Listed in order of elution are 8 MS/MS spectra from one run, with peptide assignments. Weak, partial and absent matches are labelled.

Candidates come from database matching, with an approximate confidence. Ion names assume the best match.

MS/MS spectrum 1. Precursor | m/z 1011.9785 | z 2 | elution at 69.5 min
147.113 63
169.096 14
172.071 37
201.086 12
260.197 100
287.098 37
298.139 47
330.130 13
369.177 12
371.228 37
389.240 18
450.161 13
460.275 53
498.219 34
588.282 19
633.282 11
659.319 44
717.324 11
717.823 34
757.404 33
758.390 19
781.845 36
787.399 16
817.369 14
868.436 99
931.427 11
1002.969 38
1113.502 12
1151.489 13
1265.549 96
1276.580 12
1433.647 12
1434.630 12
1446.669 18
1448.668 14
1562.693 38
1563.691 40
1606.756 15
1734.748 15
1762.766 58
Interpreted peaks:
260.197: y2
868.436: y15^2+
1265.549: b11
147.113: y1
1762.766: b16
460.275: y4
298.139: internal PAE
1563.691: b14 M+1
1002.969: p-NH3^2+
1562.693: b14
287.098: b3
172.071: b2
371.228: y3-H2O
781.845: b14^2+
498.219: internal PAEAE
717.823: b13^2+ M+1
757.404: y7
389.240: y3
817.369: b15^2+
169.096: internal PA
450.161: b4
330.130: internal EAE
201.086: internal AE
369.177: internal PAEA
1433.647: b13
931.427: b8
633.282: b11^2+
717.324: b13^2+
Shortlist:
1) NGDYPIRDGYNPAEAEIK with an M+1 precursor [very strong, 99%]
Monoisotopic mass: 2020.9490 Da
Share of listed intensity explained: 83%
Backbone bonds with an ion: 10 of 17
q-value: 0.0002
Organism: Nematostella vectensis

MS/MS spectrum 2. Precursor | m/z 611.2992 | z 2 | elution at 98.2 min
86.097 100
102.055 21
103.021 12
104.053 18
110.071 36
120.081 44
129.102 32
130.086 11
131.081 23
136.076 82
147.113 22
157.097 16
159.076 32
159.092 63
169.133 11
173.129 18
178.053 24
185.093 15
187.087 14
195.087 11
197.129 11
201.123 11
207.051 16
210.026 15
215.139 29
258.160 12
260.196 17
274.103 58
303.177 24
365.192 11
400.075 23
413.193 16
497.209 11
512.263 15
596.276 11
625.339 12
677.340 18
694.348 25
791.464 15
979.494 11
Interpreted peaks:
86.097: Imm-L/I
274.103: b3
120.081: Imm-F
110.071: Imm-H
159.076: b2
131.081: a2
677.340: y6
413.193: internal FAGH
365.192: internal AGHV
Shortlist:
1) TGDASIFAGHVF [weak, 45%]

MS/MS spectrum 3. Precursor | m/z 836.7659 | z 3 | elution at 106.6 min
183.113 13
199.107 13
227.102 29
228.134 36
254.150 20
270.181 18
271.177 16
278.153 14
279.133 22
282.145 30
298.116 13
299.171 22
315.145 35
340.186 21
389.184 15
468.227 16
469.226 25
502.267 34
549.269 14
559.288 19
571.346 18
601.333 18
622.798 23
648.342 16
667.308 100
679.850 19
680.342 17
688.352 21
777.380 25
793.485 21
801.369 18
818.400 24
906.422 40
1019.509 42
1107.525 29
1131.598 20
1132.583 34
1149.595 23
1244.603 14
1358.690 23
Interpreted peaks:
1019.509: y9
906.422: y8
228.134: b2
1132.583: y10
777.380: y7
1149.595: b10
1358.690: y12
688.352: b12^2+
340.186: internal PEI
1131.598: b10-H2O
679.850: y12^2+
648.342: y6
389.184: y3-H2O
549.269: y5
278.153: y2
1244.603: y11-NH3
Shortlist:
1) LNLNNHKDVTPEILEEVAAEMK with an M+1 precursor [strong, 90%]
Monoisotopic mass: 2506.2737 Da
Share of listed intensity explained: 39%
Backbone bonds with an ion: 9 of 21
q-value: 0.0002
Organism: Nematostella vectensis

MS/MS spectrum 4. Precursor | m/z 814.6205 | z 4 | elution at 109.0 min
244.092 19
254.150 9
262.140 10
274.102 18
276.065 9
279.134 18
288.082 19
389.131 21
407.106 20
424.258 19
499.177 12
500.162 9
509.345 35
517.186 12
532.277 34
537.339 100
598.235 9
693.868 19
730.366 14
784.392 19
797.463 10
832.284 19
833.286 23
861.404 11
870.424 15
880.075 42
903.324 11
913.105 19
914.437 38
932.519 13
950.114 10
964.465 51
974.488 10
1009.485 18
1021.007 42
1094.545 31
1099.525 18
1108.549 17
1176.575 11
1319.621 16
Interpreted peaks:
964.465: y17^2+
880.075: y23^3+
1021.007: y18^2+
1094.545: y19^2+
389.131: b4
913.105: y24^3+
244.092: internal DQ
288.082: internal GDD
784.392: y13^2+
274.102: b3
1319.621: y23^2+
870.424: y15^2+
517.186: b5
499.177: b5-H2O
903.324: b9
861.404: y15-H2O^2+
262.140: y2
500.162: b5-NH3
598.235: b6-H2O
Shortlist:
1) TGDDQVGDDYFLTSGDKIRPFMEEGAFDK with an M+2 precursor [strong, 90%]
Monoisotopic mass: 3252.4557 Da
Share of listed intensity explained: 45%
Backbone bonds with an ion: 11 of 28
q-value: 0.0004
Organism: Nematostella vectensis

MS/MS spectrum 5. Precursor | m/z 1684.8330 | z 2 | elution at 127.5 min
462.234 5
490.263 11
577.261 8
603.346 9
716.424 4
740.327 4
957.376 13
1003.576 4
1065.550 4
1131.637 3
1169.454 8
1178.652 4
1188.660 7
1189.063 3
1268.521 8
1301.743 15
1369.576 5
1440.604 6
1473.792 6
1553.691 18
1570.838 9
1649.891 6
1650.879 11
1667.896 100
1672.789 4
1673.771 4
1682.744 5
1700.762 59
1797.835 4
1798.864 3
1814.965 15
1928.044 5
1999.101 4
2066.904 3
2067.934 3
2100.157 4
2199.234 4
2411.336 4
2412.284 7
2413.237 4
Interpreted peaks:
1667.896: y17
1700.762: b15
1553.691: b14
1814.965: y18
1301.743: y13
957.376: b8
490.263: y4
1650.879: y17-NH3
603.346: y5
1570.838: y16
1268.521: b11
577.261: b5
1169.454: b10
1188.660: y12
1440.604: b13
1649.891: y17-H2O
1473.792: y15
1928.044: y19
462.234: b4
1369.576: b12
1682.744: b15-H2O
1999.101: y20
740.327: b6
1797.835: b16
2100.157: y21
716.424: y6
1003.576: y9
1131.637: y11
2066.904: b19
Shortlist:
1) KAFDDYGC(cam)PDVTALFPPGDIGGASSLIINQTK with an M+1 precursor [very strong, 99%]
Monoisotopic mass: 3366.6442 Da
Share of listed intensity explained: 89%
Backbone bonds with an ion: 19 of 31
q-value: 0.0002
Organism: Nematostella vectensis

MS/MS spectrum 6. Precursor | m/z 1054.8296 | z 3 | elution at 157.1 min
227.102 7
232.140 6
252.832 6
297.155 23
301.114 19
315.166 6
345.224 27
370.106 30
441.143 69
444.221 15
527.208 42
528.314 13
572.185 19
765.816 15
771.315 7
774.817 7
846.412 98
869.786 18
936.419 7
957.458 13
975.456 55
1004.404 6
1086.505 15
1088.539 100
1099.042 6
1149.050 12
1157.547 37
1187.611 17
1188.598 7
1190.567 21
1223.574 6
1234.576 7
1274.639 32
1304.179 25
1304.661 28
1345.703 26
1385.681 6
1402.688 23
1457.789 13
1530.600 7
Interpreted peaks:
1088.539: y10
846.412: y8
975.456: y9
527.208: b5
1274.639: y12
345.224: y3
297.155: internal VQS-H2O
1402.688: y13
301.114: b3
1187.611: y11
227.102: internal PE
315.166: internal VQS
1385.681: y13-NH3
Shortlist:
1) N(deam)GQPEPFSSQDC(cam)LSLVQSVIEPMASDGLR [moderate, 75%]
2) NGQ(deam)PEPFSSQDC(cam)LSLVQSVIEPMASDGLR [very weak, 10%]
The doubt is over which residue is modified.
Organism: Nematostella vectensis

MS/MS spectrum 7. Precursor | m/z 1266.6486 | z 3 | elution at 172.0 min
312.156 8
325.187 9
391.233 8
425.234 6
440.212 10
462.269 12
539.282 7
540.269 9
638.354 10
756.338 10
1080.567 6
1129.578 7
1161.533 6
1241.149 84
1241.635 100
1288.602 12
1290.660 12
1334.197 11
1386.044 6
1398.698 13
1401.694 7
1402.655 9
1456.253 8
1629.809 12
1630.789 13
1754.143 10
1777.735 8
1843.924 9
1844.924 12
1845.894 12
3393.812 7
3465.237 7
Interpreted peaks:
1241.149: y22^2+
1398.698: y25^2+
1629.809: y14
1288.602: y11
462.269: y4
1844.924: y16 M+1
1290.660: y23^2+
1334.197: y24^2+
440.212: internal PQVD
638.354: internal PQVDVV
756.338: b7-H2O
1843.924: y16
540.269: b5-H2O
325.187: internal VPQ
391.233: y3
1129.578: b10
539.282: internal PQVDV
1401.694: y12
Shortlist:
1) VEDTIESLLESVPQVDVVTLDILEAC(cam)THEVAFPK with an M+2 precursor [strong, 90%]
Monoisotopic mass: 3794.9176 Da
Share of listed intensity explained: 55%
Backbone bonds with an ion: 10 of 33
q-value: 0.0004
Organism: Nematostella vectensis

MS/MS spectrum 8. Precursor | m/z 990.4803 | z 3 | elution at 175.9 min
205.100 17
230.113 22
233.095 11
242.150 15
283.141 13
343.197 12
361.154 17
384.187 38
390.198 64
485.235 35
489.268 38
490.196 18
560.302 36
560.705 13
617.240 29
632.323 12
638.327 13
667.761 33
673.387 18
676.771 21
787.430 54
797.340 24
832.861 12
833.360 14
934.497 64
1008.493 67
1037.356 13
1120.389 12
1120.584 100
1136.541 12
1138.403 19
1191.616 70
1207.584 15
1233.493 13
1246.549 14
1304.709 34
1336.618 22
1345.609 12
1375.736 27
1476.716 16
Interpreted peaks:
1120.584: y10
1191.616: y11
934.497: y9
390.198: y4
787.430: y8
489.268: y5
560.302: y6
1304.709: y12
1375.736: y13
230.113: internal TQ
1138.403: b10
490.196: b4
673.387: y7
205.100: a2
361.154: b3
242.150: internal QL
1037.356: b9
343.197: internal LTQ
1120.389: b10-H2O
233.095: b2
Shortlist:
1) TMQEMDDDATLTQLALAWFNLAVGGEK with an M+1 precursor [very strong, 99%]
Monoisotopic mass: 2967.3994 Da
Share of listed intensity explained: 61%
Backbone bonds with an ion: 15 of 26
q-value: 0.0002
Organism: Nematostella vectensis

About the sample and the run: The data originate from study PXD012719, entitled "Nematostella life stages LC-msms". The sample was prepared from Nematostella vectensis. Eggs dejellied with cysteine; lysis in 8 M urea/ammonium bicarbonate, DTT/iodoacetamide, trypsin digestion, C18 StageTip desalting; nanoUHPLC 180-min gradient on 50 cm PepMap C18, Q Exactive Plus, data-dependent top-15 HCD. Peptides were generated by digestion with trypsin. Tandem mass spectra were obtained by HCD.